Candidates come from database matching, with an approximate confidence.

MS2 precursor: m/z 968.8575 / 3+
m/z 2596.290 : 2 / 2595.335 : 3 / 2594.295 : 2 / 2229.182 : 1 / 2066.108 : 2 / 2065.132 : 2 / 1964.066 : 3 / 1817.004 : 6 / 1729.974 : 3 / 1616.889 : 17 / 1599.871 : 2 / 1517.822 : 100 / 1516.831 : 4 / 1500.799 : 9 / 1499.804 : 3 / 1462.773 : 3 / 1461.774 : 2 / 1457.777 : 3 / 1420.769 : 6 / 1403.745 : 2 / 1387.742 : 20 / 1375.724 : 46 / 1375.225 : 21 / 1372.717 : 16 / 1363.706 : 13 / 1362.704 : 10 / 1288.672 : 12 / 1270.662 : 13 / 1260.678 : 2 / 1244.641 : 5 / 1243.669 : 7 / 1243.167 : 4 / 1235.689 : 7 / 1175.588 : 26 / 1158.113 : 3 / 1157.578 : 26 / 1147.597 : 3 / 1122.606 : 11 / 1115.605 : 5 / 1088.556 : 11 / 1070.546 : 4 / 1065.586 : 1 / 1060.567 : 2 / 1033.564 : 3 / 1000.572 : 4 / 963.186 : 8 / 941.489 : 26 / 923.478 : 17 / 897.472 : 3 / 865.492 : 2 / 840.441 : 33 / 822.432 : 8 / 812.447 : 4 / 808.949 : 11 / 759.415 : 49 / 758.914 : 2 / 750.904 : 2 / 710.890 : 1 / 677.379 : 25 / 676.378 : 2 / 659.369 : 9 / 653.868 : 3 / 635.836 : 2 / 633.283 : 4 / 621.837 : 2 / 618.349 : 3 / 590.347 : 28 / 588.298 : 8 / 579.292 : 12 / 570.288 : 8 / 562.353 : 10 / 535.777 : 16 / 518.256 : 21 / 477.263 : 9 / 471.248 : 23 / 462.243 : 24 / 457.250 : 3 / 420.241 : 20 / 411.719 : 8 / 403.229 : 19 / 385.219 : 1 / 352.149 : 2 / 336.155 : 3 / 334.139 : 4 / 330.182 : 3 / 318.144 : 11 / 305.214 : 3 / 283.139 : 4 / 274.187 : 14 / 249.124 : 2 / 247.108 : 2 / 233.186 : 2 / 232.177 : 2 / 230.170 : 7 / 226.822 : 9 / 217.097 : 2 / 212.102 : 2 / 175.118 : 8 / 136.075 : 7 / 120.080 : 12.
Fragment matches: immonium F (120.080); immonium Y (136.075); y1 (175.118); PN internal (212.102); TF internal (249.124); y2 (274.187); PNA internal (283.139); cleaved tag (305.214); TFS-H2O internal (318.144); SYT-H2O internal (334.139); TFS internal (336.155); SYT internal (352.149); y3-H2O (385.219); y3 (403.229); b1 (420.241); b2 (477.263); y4 (518.256); a3 (562.353); b3 (590.347); y8++ (618.349); y5 (633.283); y9++ (653.868); b4-H2O (659.369); b4 (677.379); y10++ (710.890); y11-NH3++ (750.904); y11++ (759.415); y12++ (808.949); a5 (812.447); b5-H2O (822.432); b5 (840.441); y13++ (865.492); b6-H2O (923.478); b6 (941.489); p-NH3+++ (963.186); a7 (1060.567); y6 (1065.586); b7-H2O (1070.546); b7 (1088.556); y7 (1122.606); a8 (1147.597); b8-H2O (1157.578); y18++ (1158.113); b8 (1175.588); y8 (1235.689); y20++ (1243.167); y20++ iso1 (1243.669); a9 (1260.678); b9-H2O (1270.662); b9 (1288.672); b10 (1387.742); y10-NH3 (1403.745); y10 (1420.769); y11-H2O (1499.804); y11-NH3 (1500.799); y11 (1517.822); y12-NH3 (1599.871); y12 (1616.889); y13 (1729.974); y14 (1817.004); y15 (1964.066); y16 (2065.132)
ID: [+304.2071]-DGISYTFSIVPNALGK[+304.2071]DDEVR
Probability correct: 0.99
Alternatives: none
PTMs: a TMTpro tag on the N-terminus and a TMTpro tag on K16 | Formula: C117[13C]14H208N28[15N]4O41 | Theoretical neutral mass: 2903.5526 Da | Precursor error: -0.7 ppm | Explained intensity: 71% | Bonds covered: 20 of 20 | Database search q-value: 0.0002 | Neutral mass: 2903.551 Da | Residues whose order the peaks leave open: none

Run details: The enzyme used for digestion was trypsin. MS used: Orbitrap Fusion Lumos.